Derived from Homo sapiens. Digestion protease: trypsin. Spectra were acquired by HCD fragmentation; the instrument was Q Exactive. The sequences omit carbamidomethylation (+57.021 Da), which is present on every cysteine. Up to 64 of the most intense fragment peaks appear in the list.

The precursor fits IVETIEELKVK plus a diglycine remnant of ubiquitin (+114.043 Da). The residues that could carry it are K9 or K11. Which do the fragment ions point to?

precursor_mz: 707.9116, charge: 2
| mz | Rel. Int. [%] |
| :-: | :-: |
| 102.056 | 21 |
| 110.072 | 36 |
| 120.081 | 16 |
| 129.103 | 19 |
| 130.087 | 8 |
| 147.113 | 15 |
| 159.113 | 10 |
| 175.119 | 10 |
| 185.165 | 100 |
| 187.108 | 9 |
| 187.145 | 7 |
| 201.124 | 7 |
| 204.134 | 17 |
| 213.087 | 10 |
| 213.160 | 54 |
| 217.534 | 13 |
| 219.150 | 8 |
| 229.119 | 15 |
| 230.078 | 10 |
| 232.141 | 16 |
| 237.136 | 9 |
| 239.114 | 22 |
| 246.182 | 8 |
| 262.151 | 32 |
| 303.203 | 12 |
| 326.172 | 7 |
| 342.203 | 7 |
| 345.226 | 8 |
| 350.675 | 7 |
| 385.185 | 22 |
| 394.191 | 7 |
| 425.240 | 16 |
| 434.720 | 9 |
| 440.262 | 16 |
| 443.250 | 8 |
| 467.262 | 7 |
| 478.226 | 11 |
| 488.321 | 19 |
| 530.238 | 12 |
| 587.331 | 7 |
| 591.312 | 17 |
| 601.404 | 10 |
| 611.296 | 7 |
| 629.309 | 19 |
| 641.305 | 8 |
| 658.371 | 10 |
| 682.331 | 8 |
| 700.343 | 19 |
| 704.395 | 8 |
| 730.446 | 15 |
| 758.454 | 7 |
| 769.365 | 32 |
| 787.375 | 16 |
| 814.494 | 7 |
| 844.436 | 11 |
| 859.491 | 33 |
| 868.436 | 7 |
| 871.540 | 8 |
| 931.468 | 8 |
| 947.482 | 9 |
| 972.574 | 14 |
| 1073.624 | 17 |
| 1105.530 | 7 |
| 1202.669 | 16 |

For y1 at 147.113 and y2 at 246.182, K9 gives a match and placement on K11 gives none. Site: K9. Peptide: IVETIEELK(+114.04)VK.

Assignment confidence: 99%
Fragment annotation: y1 = 147.113, y2 = 246.182, y3 = 488.321, y4 = 601.404, y5 = 730.446, y6 = 859.491, y7 = 972.574, y8 = 1073.624, y9 = 1202.669, b2 = 213.160, b3 = 342.203, b4 = 443.250, y1-H2O = 129.103, y1-NH3 = 130.087, b4-H2O = 425.240, a2 = 185.165, E immonium = 102.056
Further peaks fit a co-eluting peptide: HTFSGVASVESSSGEAFHVGK [z=3] - y2 = 204.134, b2 = 239.114, y3 = 303.203, y4 = 440.262, b5 = 530.238, y5 = 587.331, b6 = 629.309, y6 = 658.371, b7 = 700.343, b8 = 787.375, y8 = 844.436, y9 = 931.468, y11 = 1105.530